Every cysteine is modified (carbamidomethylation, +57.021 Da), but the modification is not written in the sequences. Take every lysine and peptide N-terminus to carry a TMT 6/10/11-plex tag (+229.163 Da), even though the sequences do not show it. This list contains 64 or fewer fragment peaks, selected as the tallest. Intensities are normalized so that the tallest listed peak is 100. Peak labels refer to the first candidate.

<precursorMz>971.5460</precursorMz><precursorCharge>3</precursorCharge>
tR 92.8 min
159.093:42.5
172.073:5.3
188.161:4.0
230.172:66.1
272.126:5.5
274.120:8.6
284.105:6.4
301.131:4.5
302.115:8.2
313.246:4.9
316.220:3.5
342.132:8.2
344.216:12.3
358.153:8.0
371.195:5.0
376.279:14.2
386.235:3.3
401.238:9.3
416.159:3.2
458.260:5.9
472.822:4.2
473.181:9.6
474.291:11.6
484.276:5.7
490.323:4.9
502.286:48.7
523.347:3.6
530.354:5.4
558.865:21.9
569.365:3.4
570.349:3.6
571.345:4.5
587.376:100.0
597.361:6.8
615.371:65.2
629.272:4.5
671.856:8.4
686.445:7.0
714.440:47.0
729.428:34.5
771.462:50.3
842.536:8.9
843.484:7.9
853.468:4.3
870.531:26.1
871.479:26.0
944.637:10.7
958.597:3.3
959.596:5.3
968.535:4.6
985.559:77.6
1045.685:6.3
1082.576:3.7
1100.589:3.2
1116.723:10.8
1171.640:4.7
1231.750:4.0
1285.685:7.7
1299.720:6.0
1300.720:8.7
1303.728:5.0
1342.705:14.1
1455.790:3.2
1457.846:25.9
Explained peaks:
376.28 → y1 +K
490.32 → y2 +N
587.38 → y3 +P
944.64 → y4 +K
472.82 → y4^2
1045.69 → y5 +T
523.35 → y5^2
1116.72 → y6 +A
558.87 → y6^2
1231.75 → y7 +D
1457.85 → y9 +PE
729.43 → y9^2
344.22 → b1 +N
401.24 → b2 +G
502.29 → b3 +T
615.37 → b4 +I
714.44 → b5 +V
771.46 → b6 +G
870.53 → b7 +V
985.56 → b8 +D
1171.64 → b9 +W
1285.69 → b10 +N
1342.71 → b11 +G
1455.79 → b12 +I
569.37 → y3-18
570.35 → y3-17
484.28 → b3-18
597.36 → b4-18
968.54 → b8-17
316.22 → a1
474.29 → a3
686.45 → a5
842.54 → a7
172.07 → int(NG)
272.13 → int(GVD)
274.12 → int(DW-28)
301.13 → int(WN)
302.12 → int(DW)
342.13 → int(PED)
358.15 → int(WNG)
371.20 → int(VGVD)
416.16 → int(DWN)
473.18 → int(DWNG)
530.35 → int(ATK)
871.48 → int(PEDATK)
159.09 → imm(W)
230.17 → tag ion
Putative peptide: NGTIVGVDWNGIPEDATKPNK (confidence 99%)
Modifications: only the fixed ones
Mass error: +5.1 ppm
Intensity explained: 91%
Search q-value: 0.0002
Protein match: Major membrane immunogen, membrane-anchored lipoprotein (Dhaf_1503, B8FP30)
Residues: 322-342
Organism: Desulfitobacterium hafniense
Precursor neutral mass: 2911.616 Da
Stretches of unproven order: P13-E14

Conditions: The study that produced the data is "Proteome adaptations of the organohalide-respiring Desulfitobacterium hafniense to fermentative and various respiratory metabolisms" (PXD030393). Organism of origin: Desulfitobacterium hafniense DCB-2. Sample conditions: strain: DCB-2; material: cells; extract: OFF-Gel peptide fraction; fraction: 02. Cleaved with trypsin. Note that the data were acquired on Orbitrap Fusion Lumos with HCD fragmentation.